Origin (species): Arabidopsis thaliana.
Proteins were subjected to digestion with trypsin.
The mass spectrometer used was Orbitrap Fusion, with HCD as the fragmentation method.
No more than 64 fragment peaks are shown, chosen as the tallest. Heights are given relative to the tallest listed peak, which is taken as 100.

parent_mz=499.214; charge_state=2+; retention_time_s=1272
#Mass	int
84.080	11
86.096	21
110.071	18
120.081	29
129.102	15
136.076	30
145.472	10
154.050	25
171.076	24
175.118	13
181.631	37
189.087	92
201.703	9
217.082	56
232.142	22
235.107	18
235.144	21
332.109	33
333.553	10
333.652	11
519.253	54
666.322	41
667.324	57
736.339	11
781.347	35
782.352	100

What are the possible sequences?
SEDFGTEGR (99%)

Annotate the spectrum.
189.087 -> a2 | 217.082 -> b2 | 519.253 -> y5 | 666.322 -> y6 | 781.347 -> y7 | 332.109 -> b3 | 120.081 -> F immonium | 232.142 -> y2 | 175.118 -> y1

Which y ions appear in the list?
y1, y2, y5, y6 and y7.

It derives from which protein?
Glucose-6-phosphate 1-dehydrogenase 2, chloroplastic (G6PD2, Q9FY99), residues 320 to 328; number of other genes with the same peptide: 9.

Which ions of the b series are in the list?
b2 and b3.